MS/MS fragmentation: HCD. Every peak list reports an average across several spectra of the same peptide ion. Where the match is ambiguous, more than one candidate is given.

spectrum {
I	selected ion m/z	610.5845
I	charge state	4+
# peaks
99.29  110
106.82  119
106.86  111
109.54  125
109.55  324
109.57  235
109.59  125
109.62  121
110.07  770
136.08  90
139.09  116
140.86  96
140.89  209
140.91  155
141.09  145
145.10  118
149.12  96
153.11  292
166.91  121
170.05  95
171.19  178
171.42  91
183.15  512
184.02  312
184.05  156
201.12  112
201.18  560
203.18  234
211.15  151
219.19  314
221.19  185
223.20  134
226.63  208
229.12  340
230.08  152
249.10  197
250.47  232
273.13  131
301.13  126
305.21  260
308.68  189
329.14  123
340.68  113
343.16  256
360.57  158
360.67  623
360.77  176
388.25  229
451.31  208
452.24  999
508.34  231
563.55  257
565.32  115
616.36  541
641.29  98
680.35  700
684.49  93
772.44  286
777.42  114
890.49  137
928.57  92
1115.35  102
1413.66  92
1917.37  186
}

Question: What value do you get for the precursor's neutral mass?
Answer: 2438.309 Da, where the mass equals 4 times (m/z − 1.00728).

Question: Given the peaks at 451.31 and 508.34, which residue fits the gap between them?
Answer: A gap of 57.03 fits glycine (G), residue mass 57.02.

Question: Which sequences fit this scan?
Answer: [+304.2054]-M[+15.9949]IDPLVNDLAQHYTGK[+304.2054]
ID confidence: very high, 99%
Not ruled out: -

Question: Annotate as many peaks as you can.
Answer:
451.31 y1
508.34 y2
772.44 y4
452.24 b1
565.32 b2
680.35 b3
777.42 b4
890.49 b5
616.36 b3-CH4SO
329.14 internal-VND
343.16 internal-NDL
110.07 Imm-H
136.08 Imm-Y
305.21 cleaved tag